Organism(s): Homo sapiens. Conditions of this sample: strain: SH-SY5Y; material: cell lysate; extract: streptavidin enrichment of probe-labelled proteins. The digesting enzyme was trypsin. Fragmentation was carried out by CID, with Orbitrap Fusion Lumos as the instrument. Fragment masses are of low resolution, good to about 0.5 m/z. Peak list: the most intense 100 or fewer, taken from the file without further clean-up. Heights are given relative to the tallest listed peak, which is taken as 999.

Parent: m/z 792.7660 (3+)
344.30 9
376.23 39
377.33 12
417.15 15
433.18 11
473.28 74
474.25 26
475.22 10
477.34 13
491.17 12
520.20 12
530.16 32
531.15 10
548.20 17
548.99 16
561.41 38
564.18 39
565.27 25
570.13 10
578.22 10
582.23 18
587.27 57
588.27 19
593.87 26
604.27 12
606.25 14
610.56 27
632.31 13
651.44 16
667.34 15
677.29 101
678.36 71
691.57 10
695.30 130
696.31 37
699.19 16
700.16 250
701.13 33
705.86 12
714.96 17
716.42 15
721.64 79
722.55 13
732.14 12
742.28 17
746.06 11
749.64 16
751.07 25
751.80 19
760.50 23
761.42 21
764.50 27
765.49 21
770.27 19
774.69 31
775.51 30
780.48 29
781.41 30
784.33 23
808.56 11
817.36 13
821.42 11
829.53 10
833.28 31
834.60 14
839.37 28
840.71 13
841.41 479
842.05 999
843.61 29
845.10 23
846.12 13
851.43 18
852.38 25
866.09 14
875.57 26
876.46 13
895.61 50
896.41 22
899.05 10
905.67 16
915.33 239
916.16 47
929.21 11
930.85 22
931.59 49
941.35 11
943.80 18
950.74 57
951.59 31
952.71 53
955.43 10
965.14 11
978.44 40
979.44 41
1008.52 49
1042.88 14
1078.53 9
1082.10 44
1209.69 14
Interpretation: ITFDAFPGEPDK[TMT6plex]ELNPK[TMT6plex]
Assignment confidence: firm, 99%
Also possible: none
Mods: a TMT 6/10/11-plex tag on K12 and a TMT 6/10/11-plex tag on K17
Mass error: -0.7 ppm
Share of listed intensity explained: 34%
Cleavages seen: 7 of 16
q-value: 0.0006
Protein match: Aminoacyl tRNA synthase complex-interacting multifunctional protein 1 (AIMP1, Q12904)
Position in protein: 251-267
Species: Homo sapiens
Observed mass: 2375.276 Da
Order not shown by the fragments: I1-A5, P7-E9, P10-D11, K12-L14
What each peak is: [(841.41, "y11++"), (700.16, "y8++"), (915.33, "y12++"), (695.30, "b6+"), (677.29, "b6-H2O+"), (473.28, "y2+"), (895.61, "b14++"), (978.44, "b9+"), (376.23, "y1+"), (696.31, "b6+ isotope"), (593.87, "y6++"), (474.25, "y2+ isotope"), (377.33, "y1+ isotope")]